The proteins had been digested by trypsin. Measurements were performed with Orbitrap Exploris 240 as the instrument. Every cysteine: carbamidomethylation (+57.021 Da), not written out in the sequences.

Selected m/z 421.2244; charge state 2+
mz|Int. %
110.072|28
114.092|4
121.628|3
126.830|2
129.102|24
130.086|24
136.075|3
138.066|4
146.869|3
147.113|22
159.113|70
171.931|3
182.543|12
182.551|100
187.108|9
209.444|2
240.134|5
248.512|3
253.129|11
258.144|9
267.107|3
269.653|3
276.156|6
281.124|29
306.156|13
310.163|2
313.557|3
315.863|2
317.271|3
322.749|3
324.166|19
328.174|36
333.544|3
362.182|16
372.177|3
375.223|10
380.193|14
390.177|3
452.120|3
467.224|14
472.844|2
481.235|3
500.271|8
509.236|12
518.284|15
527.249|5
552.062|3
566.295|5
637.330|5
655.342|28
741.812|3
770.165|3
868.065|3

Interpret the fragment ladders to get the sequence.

At charge 2+, a precursor m/z of 421.2244 gives a neutral mass of 840.434 Da.

y ladder, starting at 19.018 for water plus a proton, read from the C-terminus:
y1 147.113: +128.095 = K
y2 276.156: +129.043 = E
y3 375.223: +99.067 = V
y4 518.284: +143.061 = E(+14.02)
y5 655.342: +137.058 = H
Last y -> MH+ (whole peptide): 186.10 = a gap (could be S + V, in either order)

b series, reading in from the N-terminus, initial value a proton (1.007):
b2 187.108: +186.101 = a gap (could be S + V, in either order)
b3 324.166: +137.058 = H
b4 467.224: +143.058 = E(+14.02)
b5 566.295: +99.071 = V
Between the last b ion and the whole peptide (MH+ - H2O): 257.14 = a gap (could be A + W, or E + K, or R + T, in either order)

Partial sequence: [gap 186.101]HE[+14.0157]VEK.

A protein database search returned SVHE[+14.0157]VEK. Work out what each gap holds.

186.101 = SV (calculated 186.100)
Its calculated mass is 840.434 Da, and the precursor gives 840.434.

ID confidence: probable, 90%
Fragment matches:
m/z 159.113: a2
m/z 328.174: y5^2+
m/z 281.124: HE[+14.0157] internal
m/z 110.072: imm(H)
m/z 655.342: y5
m/z 129.102: y1-18
m/z 130.086: y1-17
m/z 147.113: y1
m/z 324.166: b3
m/z 362.182: VHE[+14.0157]-18 internal
m/z 518.284: y4
m/z 380.193: VHE[+14.0157] internal
m/z 467.224: b4
m/z 306.156: b3-18
m/z 509.236: HE[+14.0157]VE internal
m/z 253.129: HE[+14.0157]-28 internal
m/z 375.223: y3
m/z 187.108: b2
m/z 258.144: y2-18
m/z 500.271: y4-18
m/z 276.156: y2
m/z 566.295: b5
m/z 637.330: y5-18
m/z 372.177: E[+14.0157]VE internal